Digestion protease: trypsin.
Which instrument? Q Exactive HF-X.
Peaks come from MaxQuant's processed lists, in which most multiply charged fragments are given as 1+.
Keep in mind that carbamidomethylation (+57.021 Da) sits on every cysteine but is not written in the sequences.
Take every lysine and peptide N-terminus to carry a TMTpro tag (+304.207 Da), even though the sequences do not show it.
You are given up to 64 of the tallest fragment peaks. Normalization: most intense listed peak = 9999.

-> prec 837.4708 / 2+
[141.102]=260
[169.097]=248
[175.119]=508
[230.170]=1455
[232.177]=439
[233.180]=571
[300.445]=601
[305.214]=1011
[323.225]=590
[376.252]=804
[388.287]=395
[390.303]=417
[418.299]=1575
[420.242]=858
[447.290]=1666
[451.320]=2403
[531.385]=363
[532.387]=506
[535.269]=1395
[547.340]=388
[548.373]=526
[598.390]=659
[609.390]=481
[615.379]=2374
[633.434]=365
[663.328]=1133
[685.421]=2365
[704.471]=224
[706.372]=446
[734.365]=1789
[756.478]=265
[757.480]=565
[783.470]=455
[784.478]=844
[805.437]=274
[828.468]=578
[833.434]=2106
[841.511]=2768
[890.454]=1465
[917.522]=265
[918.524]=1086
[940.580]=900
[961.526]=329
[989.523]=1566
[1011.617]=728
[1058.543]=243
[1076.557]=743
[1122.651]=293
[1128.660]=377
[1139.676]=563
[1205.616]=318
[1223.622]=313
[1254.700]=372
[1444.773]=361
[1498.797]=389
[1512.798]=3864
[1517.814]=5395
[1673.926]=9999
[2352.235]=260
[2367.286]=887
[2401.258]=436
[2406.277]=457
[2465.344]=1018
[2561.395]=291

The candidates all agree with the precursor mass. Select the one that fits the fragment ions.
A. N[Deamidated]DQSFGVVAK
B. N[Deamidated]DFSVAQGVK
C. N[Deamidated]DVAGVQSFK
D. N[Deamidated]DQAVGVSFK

N[Deamidated]DQAVGVSFK (D). How many b and y ions does each candidate match? 8 for A, 6 for B, 10 for C and 17 for D.

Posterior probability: 0.99
Labelled peaks: cleaved tag at 305.214, b1 at 420.242, y1 at 451.320, b2 at 535.269, y2 at 598.390, b3 at 663.328, y3 at 685.421, a4 at 706.372, b4 at 734.365, a5 at 805.437, precursor-H2O^2+ at 828.468, b5 at 833.434, y5 at 841.511, b6 at 890.454, y6 at 940.580, a7 at 961.526, b7 at 989.523, y7 at 1011.617, b8-H2O at 1058.543, b8 at 1076.557, y8-NH3 at 1122.651, y8 at 1139.676, b9-H2O at 1205.616, b9 at 1223.622, y9 at 1254.700